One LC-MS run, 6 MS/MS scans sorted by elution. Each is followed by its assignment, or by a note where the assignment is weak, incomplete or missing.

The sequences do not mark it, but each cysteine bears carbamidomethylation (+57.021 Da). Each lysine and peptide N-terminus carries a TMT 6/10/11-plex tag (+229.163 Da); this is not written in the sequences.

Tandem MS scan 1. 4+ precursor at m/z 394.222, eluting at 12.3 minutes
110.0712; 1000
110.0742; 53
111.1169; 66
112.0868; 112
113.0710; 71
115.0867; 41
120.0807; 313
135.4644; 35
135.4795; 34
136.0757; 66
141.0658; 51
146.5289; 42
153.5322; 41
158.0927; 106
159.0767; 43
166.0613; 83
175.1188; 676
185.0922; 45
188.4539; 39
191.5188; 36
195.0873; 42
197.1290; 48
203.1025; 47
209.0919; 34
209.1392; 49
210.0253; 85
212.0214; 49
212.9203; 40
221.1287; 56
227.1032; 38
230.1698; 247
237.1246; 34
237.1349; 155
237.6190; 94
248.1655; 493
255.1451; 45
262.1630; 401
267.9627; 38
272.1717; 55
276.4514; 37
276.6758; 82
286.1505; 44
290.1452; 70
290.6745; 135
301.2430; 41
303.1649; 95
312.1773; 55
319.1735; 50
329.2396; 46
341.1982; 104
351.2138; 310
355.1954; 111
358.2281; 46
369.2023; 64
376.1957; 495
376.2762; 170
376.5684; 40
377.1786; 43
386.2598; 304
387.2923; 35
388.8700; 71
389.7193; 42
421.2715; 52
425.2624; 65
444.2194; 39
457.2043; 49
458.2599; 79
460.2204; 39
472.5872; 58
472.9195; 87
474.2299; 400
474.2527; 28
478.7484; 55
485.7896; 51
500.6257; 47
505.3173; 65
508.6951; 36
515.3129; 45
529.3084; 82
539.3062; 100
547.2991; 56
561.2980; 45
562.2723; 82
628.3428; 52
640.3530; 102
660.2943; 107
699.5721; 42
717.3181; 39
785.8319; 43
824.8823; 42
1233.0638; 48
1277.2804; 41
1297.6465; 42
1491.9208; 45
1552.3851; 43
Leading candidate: no reliable match

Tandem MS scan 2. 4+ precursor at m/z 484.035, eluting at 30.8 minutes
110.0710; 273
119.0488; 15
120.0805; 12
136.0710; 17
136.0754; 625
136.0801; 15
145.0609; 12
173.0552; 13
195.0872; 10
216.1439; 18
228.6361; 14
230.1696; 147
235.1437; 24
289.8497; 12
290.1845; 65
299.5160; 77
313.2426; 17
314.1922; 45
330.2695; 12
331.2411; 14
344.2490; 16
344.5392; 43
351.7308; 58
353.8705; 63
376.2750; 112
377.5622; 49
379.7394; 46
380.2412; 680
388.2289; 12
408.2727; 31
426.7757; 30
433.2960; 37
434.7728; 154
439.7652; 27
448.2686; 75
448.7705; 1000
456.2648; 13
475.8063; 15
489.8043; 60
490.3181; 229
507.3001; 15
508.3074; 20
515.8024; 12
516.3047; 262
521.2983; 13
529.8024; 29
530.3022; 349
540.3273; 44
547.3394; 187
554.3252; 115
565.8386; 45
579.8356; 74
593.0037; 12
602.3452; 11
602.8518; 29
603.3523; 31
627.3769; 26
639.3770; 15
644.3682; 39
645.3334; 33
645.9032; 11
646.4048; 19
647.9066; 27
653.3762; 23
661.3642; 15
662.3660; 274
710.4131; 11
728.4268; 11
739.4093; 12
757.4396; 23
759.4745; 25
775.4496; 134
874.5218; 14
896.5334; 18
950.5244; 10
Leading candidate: unidentified

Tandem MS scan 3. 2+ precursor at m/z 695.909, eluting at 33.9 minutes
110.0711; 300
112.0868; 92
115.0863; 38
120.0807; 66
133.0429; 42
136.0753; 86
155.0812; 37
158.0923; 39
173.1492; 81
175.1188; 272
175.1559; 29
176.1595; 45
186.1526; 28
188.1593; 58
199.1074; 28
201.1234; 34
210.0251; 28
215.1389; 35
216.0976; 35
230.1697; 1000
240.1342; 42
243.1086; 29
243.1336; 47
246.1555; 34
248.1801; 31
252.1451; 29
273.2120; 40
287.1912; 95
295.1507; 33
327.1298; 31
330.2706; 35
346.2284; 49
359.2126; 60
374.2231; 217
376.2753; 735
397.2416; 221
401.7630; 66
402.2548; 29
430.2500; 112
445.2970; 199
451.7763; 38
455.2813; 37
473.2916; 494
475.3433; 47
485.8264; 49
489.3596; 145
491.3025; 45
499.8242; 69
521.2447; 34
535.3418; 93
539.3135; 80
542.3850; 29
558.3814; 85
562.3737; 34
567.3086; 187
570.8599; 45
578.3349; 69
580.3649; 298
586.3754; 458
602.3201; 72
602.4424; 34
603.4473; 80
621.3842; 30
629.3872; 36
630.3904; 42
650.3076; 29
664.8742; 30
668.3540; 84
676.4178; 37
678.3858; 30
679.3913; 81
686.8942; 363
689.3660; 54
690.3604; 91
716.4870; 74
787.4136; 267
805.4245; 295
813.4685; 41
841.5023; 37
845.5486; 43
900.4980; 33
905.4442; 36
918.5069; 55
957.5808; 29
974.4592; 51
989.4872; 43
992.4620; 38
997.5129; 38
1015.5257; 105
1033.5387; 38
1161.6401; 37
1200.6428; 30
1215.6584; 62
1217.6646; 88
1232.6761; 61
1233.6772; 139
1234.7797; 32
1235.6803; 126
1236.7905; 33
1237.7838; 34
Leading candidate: no peptide assigned

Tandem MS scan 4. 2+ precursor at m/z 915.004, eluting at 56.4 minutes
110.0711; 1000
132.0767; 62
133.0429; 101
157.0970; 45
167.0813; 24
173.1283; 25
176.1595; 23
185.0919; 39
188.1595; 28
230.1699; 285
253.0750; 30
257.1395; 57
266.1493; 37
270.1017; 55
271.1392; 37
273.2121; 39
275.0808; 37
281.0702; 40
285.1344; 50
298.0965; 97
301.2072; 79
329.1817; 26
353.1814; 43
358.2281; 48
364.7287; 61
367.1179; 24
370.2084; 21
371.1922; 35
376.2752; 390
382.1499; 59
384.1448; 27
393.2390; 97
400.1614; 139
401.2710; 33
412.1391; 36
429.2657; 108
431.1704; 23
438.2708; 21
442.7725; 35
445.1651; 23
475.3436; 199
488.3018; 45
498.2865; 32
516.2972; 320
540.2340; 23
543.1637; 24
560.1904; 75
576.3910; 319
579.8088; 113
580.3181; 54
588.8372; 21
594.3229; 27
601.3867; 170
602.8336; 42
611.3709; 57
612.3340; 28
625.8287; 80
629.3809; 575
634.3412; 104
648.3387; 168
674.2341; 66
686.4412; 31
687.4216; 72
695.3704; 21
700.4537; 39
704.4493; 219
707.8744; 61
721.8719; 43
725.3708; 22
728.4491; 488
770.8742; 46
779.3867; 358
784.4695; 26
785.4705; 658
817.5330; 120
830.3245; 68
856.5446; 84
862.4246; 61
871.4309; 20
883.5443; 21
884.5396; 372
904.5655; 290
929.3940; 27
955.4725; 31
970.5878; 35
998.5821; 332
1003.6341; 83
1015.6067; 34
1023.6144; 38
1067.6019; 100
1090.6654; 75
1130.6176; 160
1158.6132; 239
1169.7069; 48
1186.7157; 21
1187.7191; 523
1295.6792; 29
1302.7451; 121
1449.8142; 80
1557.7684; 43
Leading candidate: no confident match
A peptide near this m/z would explain some peaks: AGASIVGVNCHFDPSVSLQTVK (3+, m/z 915.50): b2 = 358.2281, y1 = 376.2752, b3 = 429.2657, y2 = 475.3436, b4 = 516.2972, y3 = 576.3910, b5 = 629.3809, y4 = 704.4493, b6 = 728.4491, b7 = 785.4705, y5 = 817.5330, b8 = 884.5396, y6 = 904.5655, b9 = 998.5821, y7 = 1003.6341, y8 = 1090.6654, b10 = 1158.6132, y9 = 1187.7191, b11 = 1295.6792, y10 = 1302.7451, y11 = 1449.8142, b13 = 1557.7684

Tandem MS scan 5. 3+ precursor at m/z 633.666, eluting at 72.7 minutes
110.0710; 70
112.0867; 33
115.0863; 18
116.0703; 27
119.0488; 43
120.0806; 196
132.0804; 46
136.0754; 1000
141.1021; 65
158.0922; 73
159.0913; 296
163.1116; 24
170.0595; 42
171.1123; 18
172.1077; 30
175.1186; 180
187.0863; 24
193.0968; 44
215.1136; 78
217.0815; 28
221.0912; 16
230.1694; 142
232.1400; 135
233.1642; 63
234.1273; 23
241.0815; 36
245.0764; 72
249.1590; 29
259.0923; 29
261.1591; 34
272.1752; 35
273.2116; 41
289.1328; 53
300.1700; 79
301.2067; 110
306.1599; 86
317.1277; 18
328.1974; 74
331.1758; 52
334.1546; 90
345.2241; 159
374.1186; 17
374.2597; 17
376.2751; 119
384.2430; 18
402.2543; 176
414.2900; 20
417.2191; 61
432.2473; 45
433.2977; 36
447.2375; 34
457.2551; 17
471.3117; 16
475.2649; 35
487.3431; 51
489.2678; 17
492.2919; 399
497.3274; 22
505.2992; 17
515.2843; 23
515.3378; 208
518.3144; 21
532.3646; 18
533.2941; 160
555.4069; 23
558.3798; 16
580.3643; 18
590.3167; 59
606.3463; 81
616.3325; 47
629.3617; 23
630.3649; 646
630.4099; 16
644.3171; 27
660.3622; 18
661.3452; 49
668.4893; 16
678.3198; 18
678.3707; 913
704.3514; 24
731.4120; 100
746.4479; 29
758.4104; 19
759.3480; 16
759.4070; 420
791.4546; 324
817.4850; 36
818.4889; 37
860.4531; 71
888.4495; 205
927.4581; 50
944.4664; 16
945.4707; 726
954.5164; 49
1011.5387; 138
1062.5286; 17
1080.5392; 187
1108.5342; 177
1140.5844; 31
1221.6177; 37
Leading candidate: ATIDEEGYIWFLGR (0.99)
Matched intensity: 84%; Species: Mus musculus
Matched peaks: imm. R-NH3 = 112.0867, imm. F = 120.0806, imm. Y = 136.0754, y1-NH3 = 158.0922, imm. W = 159.0913, internal LG = 171.1123, y1 = 175.1186, internal GY-CO = 193.0968, y2-NH3 = 215.1136, internal DE-CO = 217.0815, internal GY = 221.0912, whole tag = 230.1694, y2 = 232.1400, internal FL-CO = 233.1642, internal EE-H2O = 241.0815, internal DE = 245.0764, internal EE = 259.0923, internal FL = 261.1591, internal IW-CO = 272.1752, a1 = 273.2116, internal IW = 300.1700, b1 = 301.2067, internal WF-CO = 306.1599, y3-NH3 = 328.1974, y5-NH3²⁺ = 331.1758, internal WF = 334.1546, y3 = 345.2241, internal DEE = 374.1186, a2 = 374.2597, b2-H2O = 384.2430, b2 = 402.2543, internal IWF = 447.2375, y4-NH3 = 475.2649, a3 = 487.3431, y4 = 492.2919, b3-H2O = 497.3274, b3 = 515.3378, b4 = 630.3649, y5-NH3 = 661.3452, y5 = 678.3707, a5 = 731.4120, b5 = 759.4070, y6 = 791.4546, a6 = 860.4531, b6 = 888.4495, b7-H2O = 927.4581, b7 = 945.4707, y7 = 954.5164, y8 = 1011.5387, a8 = 1080.5392, b8 = 1108.5342, y9 = 1140.5844, b9 = 1221.6177

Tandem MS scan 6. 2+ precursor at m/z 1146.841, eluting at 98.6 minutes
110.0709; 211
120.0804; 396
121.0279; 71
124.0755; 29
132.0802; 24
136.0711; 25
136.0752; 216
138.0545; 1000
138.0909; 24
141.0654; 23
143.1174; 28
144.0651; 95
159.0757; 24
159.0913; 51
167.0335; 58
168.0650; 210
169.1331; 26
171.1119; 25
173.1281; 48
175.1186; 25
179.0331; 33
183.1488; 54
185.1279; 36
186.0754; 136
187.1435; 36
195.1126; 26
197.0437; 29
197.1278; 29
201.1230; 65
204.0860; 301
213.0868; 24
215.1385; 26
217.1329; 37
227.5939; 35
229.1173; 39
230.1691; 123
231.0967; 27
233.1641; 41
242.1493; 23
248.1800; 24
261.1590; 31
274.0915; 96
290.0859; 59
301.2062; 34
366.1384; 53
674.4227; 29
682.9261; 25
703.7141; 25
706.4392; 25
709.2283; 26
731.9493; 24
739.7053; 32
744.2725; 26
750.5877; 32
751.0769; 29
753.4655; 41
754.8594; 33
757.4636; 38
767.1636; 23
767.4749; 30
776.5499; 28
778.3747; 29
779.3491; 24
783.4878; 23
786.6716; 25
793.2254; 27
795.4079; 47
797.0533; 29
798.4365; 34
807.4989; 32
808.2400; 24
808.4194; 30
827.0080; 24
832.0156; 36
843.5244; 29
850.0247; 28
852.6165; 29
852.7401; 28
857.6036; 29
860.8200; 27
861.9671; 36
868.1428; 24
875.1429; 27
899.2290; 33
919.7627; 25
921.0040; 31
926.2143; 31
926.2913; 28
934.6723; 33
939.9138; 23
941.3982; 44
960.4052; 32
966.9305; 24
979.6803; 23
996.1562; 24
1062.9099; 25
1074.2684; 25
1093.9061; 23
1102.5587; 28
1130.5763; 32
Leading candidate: unknown

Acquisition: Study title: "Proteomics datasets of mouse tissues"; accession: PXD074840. organism=Mus musculus. Experimental condition: strain: C57BL/6N; sex: male and female mixed in TMT set. Protein cleavage by trypsin. For these measurements the instrument was Orbitrap Exploris 240 and fragmentation was done by HCD.